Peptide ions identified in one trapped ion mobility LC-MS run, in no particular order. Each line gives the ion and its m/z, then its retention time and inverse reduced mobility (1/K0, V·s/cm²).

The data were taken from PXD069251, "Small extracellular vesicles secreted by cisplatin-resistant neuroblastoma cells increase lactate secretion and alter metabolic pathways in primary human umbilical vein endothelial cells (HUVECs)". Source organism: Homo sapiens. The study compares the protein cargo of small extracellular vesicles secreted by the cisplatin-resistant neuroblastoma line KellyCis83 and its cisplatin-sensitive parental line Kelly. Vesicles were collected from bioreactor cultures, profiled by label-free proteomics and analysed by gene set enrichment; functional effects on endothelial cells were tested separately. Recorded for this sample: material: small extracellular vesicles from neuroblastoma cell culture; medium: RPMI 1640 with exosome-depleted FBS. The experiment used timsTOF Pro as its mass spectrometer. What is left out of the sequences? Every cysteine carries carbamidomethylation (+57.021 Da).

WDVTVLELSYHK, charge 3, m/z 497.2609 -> 1/K0 0.829, RT 39.8 min
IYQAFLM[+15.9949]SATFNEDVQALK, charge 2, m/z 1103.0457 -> 1/K0 1.236, RT 45.6 min
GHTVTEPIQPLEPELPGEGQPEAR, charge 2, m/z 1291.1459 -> 1/K0 1.275, RT 33.5 min
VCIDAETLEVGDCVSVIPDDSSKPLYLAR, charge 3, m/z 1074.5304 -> 1/K0 1.113, RT 45.8 min
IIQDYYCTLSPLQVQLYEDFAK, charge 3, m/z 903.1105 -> 1/K0 0.994, RT 55.4 min
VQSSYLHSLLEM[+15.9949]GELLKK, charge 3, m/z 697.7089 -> 1/K0 0.957, RT 37.3 min
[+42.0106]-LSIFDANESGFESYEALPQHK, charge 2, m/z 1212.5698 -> 1/K0 1.286, RT 46.2 min
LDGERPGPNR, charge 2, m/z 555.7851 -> 1/K0 0.872, RT 9.1 min
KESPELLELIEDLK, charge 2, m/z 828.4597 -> 1/K0 1.101, RT 50.2 min
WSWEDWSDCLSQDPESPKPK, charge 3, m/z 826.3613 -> 1/K0 0.984, RT 42.4 min
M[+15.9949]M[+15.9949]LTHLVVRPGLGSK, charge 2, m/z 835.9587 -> 1/K0 1.101, RT 20.6 min
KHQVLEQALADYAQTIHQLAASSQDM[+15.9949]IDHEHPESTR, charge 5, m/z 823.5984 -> 1/K0 1.058, RT 43.9 min
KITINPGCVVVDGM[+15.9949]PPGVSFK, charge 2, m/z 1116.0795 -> 1/K0 1.230, RT 37.5 min
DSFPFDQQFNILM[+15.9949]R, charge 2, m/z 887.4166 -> 1/K0 1.107, RT 50.1 min
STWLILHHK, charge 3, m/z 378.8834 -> 1/K0 0.680, RT 19.2 min
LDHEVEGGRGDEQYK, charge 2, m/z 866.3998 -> 1/K0 1.078, RT 9.8 min
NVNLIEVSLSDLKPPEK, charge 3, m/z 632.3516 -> 1/K0 0.938, RT 44.4 min
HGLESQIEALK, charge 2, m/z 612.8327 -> 1/K0 0.915, RT 21.8 min
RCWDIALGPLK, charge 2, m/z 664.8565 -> 1/K0 0.960, RT 34.2 min
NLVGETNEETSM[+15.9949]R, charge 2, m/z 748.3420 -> 1/K0 0.993, RT 14.9 min
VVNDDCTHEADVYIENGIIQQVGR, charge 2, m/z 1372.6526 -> 1/K0 1.310, RT 37.8 min
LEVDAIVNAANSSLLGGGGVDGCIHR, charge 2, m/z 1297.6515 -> 1/K0 1.411, RT 46.2 min
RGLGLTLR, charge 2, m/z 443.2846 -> 1/K0 0.811, RT 19.7 min
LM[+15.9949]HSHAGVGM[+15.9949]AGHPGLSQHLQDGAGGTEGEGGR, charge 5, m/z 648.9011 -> 1/K0 0.940, RT 12.4 min
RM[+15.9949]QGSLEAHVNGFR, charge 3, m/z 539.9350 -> 1/K0 0.842, RT 14.4 min
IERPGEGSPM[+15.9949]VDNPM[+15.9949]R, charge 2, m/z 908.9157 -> 1/K0 1.068, RT 13.6 min
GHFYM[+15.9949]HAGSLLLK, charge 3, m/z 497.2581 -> 1/K0 0.841, RT 20.9 min
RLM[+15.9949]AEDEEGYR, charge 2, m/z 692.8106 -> 1/K0 0.967, RT 11.1 min
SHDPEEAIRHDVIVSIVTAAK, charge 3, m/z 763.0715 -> 1/K0 0.920, RT 37.1 min
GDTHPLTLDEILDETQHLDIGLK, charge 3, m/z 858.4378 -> 1/K0 1.007, RT 52.2 min
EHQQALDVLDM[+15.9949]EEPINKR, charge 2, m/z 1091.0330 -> 1/K0 1.242, RT 25.3 min
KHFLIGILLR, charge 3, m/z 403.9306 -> 1/K0 0.743, RT 34.3 min
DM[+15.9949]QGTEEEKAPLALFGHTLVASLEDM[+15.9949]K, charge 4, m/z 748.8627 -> 1/K0 0.977, RT 49.8 min
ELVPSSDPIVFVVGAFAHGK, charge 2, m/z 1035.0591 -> 1/K0 1.226, RT 56.1 min
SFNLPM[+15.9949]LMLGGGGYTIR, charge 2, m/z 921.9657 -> 1/K0 1.106, RT 51.8 min
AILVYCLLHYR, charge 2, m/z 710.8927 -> 1/K0 1.040, RT 42.0 min